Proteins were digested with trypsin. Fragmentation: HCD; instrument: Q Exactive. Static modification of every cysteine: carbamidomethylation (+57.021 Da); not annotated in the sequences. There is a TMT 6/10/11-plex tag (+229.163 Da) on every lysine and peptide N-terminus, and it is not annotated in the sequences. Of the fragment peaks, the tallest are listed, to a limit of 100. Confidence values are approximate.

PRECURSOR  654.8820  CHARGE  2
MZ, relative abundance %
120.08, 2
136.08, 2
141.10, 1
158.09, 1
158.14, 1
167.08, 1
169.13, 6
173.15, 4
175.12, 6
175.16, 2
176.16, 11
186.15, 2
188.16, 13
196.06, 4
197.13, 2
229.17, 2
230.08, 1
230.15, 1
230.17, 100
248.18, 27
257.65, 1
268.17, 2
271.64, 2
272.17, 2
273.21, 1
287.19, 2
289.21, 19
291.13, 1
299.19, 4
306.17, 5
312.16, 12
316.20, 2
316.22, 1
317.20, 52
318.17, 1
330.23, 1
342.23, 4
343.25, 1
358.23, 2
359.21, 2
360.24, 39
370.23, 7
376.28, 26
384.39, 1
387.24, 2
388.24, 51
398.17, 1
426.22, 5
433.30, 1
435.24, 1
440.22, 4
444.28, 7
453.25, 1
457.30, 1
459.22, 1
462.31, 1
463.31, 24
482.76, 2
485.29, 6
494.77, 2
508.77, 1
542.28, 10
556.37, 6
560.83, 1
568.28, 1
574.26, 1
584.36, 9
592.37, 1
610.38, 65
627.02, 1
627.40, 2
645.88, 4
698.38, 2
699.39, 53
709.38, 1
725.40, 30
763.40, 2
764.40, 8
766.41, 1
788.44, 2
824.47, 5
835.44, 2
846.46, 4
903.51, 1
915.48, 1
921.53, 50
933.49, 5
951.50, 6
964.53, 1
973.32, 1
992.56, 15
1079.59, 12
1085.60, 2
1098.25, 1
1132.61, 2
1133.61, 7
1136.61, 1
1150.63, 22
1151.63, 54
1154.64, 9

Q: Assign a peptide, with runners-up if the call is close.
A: SAPVDFSK
Chance of being right: 99%
Not ruled out: none in contention

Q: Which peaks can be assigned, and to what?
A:
y1 376.28
y2 463.31
y3 610.38
y4 725.40
y5 824.47
y6 921.53
y7 992.56
b1 317.20
b2 388.24
b3 485.29
b4 584.36
b5 699.39
b6 846.46
b7 933.49
y3-H2O 592.37
y6-H2O 903.51
b2-H2O 370.23
b7-H2O 915.48
a1 289.21
a2 360.24
a3 457.30
a4 556.37
precursor-H2O^2 645.88
int(PV-CO) 169.13
int(PV) 197.13
int(APV) 268.17
int(PVD) 312.16
int(PVDF) 459.22
immonium F 120.08
cleaved tag 230.17

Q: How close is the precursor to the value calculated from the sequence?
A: The error is +0.3 ppm relative to the theoretical m/z of 654.8818.

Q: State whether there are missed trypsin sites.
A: No, none.

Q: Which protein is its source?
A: LRP chaperone MESD (MESD, Q14696), residues 88 to 95.